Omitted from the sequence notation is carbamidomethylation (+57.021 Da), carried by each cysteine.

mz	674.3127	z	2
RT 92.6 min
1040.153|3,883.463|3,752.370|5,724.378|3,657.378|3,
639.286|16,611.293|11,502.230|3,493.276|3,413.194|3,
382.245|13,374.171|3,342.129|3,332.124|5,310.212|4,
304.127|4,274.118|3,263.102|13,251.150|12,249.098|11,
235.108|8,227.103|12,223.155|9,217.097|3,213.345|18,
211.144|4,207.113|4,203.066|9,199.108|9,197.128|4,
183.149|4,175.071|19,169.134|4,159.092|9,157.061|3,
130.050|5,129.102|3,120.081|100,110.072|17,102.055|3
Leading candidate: DSFDPEFQHLL (prob. 65%) / something else (prob. 35%)
What each peak is: 102.055 -> Imm-E; 110.072 -> Imm-H; 120.081 -> Imm-F; 175.071 -> a2; 199.108 -> int. PE-CO; 203.066 -> b2; 207.113 -> int. SF-CO; 217.097 -> int. SF-H2O; 223.155 -> int. HL-CO; 227.103 -> int. PE; 235.108 -> int. SF; 251.150 -> int. HL; 263.102 -> int. FD; 332.124 -> b3-H2O; 342.129 -> int. DPE; 374.171 -> int. PEF; 382.245 -> y3; 413.194 -> int. FQH; 493.276 -> y4-NH3; 502.230 -> int. PEFQ; 639.286 -> int. PEFQH; 657.378 -> y5; 752.370 -> int. PEFQHL; 883.463 -> y7

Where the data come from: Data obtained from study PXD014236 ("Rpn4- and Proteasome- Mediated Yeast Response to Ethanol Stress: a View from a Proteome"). The origin of the sample is Saccharomyces cerevisiae. Enzyme used for proteolysis: trypsin. Spectra from Q Exactive HF.